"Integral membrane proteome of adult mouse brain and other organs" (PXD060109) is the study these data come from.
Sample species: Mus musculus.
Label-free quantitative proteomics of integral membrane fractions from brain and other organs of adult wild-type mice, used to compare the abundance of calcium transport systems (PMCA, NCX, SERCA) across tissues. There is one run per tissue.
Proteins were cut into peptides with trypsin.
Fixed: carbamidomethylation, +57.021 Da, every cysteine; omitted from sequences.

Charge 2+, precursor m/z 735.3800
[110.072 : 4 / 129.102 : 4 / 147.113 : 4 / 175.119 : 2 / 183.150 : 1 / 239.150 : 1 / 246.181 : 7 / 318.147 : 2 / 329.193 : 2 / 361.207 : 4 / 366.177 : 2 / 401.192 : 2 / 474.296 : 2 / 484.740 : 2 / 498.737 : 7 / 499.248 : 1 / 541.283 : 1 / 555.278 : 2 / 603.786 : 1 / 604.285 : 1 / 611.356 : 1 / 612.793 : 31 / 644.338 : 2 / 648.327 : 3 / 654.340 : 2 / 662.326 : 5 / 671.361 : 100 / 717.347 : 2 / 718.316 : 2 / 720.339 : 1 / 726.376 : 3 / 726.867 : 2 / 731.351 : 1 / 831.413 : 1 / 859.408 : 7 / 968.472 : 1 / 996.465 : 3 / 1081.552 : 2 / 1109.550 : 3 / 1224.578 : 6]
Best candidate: VRENMTQHLDVK
Est. probability: 0.99
Modified residues: none
Monoisotopic mass: 1468.7456 Da
Error: -0.1 ppm
Explained intensity: 46%
Cleavages seen: 6 of 11
Protein: Calcium-transporting ATPase (Atp2b4, E9Q828)
Protein positions: 1120-1131
Neutral mass: 1468.745 Da
Order not fixed by the main ion series: V1-T6
Peak labels:
[110.072 : 4 (H immonium) / 129.102 : 4 (y1-H2O) / 147.113 : 4 (y1) / 175.119 : 2 (n/a) / 183.150 : 1 (n/a) / 239.150 : 1 (b2-NH3) / 246.181 : 7 (y2) / 318.147 : 2 (n/a) / 329.193 : 2 (n/a) / 361.207 : 4 (y3) / 366.177 : 2 (b6^2+) / 401.192 : 2 (n/a) / 474.296 : 2 (y4) / 484.740 : 2 (n/a) / 498.737 : 7 (b8^2+) / 499.248 : 1 (n/a) / 541.283 : 1 (n/a) / 555.278 : 2 (b9^2+) / 603.786 : 1 (b10-H2O^2+) / 604.285 : 1 (b10-NH3^2+) / 611.356 : 1 (y5) / 612.793 : 31 (b10^2+) / 644.338 : 2 (n/a) / 648.327 : 3 (n/a) / 654.340 : 2 (n/a) / 662.326 : 5 (b11^2+) / 671.361 : 100 (n/a) / 717.347 : 2 (n/a) / 718.316 : 2 (n/a) / 720.339 : 1 (n/a) / 726.376 : 3 (precursor-H2O^2+) / 726.867 : 2 (precursor-NH3^2+) / 731.351 : 1 (b6) / 831.413 : 1 (a7) / 859.408 : 7 (b7) / 968.472 : 1 (a8) / 996.465 : 3 (b8) / 1081.552 : 2 (a9) / 1109.550 : 3 (b9) / 1224.578 : 6 (b10)]